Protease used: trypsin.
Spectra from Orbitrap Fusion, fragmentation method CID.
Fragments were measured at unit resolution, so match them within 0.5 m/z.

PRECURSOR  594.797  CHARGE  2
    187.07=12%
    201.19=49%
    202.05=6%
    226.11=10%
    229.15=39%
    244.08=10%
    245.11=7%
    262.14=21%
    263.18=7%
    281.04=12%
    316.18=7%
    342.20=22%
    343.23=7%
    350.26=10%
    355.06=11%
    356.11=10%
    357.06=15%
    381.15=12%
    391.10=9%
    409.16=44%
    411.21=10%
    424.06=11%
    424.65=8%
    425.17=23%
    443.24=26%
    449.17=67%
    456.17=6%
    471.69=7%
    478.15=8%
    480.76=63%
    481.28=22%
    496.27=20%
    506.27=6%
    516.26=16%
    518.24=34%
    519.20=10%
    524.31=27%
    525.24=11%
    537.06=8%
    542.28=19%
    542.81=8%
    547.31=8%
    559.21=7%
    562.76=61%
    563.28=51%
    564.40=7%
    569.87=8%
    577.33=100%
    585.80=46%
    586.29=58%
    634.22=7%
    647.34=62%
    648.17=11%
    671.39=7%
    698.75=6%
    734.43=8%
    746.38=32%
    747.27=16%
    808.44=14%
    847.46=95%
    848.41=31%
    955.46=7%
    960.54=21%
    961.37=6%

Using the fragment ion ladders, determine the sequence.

The precursor appears at m/z 594.797 with charge 2+; its neutral mass is 1187.579 Da.

y series | from C-terminus | start H2O + H+ (19.018):
y? 381.15: +362.13 = a gap that this step does not resolve
y? 518.24: +137.09 = H
y? 647.34: +129.10 = E
y? 746.38: +99.04 = V
y? 847.46: +101.08 = T
y? 960.54: +113.08 = L/I
From the last y ion to the whole peptide (MH+): 228.05 = a gap that may be D + L/I, or E + V, or M + P, or N + N (this step gives no order)

From the N-terminus, the b series, with one proton (1.007) as its origin:
b2 229.15: +228.14 = a gap that may be D + L/I, or E + V, or M + P, or N + N (this step gives no order)
b3 342.20: +113.05 = L/I
b4 443.24: +101.04 = T
b5 542.28: +99.04 = V
b6 671.39: +129.11 = E
b7 808.44: +137.05 = H
b8 955.46: +147.02 = possibly F, or M(+15.99)
MH+ - H2O - last b ion: 215.12 = a gap that may be K/Q + S, or N + T (this step gives no order)

The steps fix {228.14}LTVEH{147.02}{215.12}, where a mass stands for residues that they leave open. I and L are not distinguished.

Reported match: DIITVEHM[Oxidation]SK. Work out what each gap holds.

228.14 Da is DI, whose residues add up to 228.111.
147.02 Da is M[Oxidation], whose residues add up to 147.035.
215.12 Da is SK, whose residues add up to 215.127.
Whole peptide: calculated 1187.586 Da, measured 1187.579.

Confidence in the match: 99%
Labelled peaks: y(3) (381.15) | y(4) (518.24) | y(5) (647.34) | y(6) (746.38) | y(7) (847.46) | y(8) (960.54) | y(8)++ (480.76) | b(2) (229.15) | b(3) (342.20) | b(4) (443.24) | b(5) (542.28) | b(6) (671.39) | b(7) (808.44) | b(8) (955.46) | b(4)-H2O (425.17) | b(5)-H2O (524.31) | a(2) (201.19) | precursor-H2O++ (586.29) | y(4) M+1 (519.20) | b(5)-H2O M+1 (525.24) | y(5) M+1 (648.17) | y(6) M+1 (747.27) | y(7) M+1 (848.41) | y(8) M+1 (961.37)